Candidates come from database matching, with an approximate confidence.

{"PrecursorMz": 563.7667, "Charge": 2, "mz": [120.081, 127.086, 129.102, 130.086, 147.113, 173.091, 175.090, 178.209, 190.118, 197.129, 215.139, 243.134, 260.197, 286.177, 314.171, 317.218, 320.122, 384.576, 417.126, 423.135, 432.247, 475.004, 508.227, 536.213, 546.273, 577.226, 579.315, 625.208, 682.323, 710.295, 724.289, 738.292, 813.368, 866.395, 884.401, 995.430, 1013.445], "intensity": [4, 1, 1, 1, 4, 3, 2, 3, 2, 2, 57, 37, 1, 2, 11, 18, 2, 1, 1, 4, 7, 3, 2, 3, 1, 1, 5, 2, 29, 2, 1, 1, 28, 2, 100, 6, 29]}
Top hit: LEAMCFDGIK (confidence 0.99)
Theoretical neutral mass: 1125.5199 Da; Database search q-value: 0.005; Protein: Eukaryotic translation initiation factor 4C (LOC118267011, A0A2H1WP48); Location: 47-56; Species: Spodoptera frugiperda; Stretches of unproven order: none
Fragment ions: imm(F) at 120.081, y_1-H2O+ at 129.102, y_1-NH3+ at 130.086, y_1+ at 147.113, a_2+ at 215.139, b_2+ at 243.134, y_2+ at 260.197, a_3+ at 286.177, b_3+ at 314.171, y_3+ at 317.218, internal FDG at 320.122, internal CFDG at 423.135, y_4+ at 432.247, y_5+ at 579.315, y_6+ at 682.323, y_7+ at 813.368, y_8-H2O+ at 866.395, y_8+ at 884.401, y_9-H2O+ at 995.430, y_9+ at 1013.445

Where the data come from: Organisms in this study: Spodoptera frugiperda and Trichoplusia ni. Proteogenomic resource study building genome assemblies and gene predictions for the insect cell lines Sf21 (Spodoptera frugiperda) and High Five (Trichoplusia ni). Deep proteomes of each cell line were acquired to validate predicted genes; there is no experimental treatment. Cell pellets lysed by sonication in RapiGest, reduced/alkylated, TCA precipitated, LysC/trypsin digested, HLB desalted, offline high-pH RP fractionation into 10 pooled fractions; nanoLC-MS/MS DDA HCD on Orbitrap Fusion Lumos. Conditions of this sample: strain: High Five; material: cells; extract: tryptic peptides, high pH reversed-phase prefractionated; method: MaxQuant Andromeda peak list, HCD FTMS. Digestion of the proteins employed trypsin. Charge deconvolution was applied to those fragments whose charge was readable.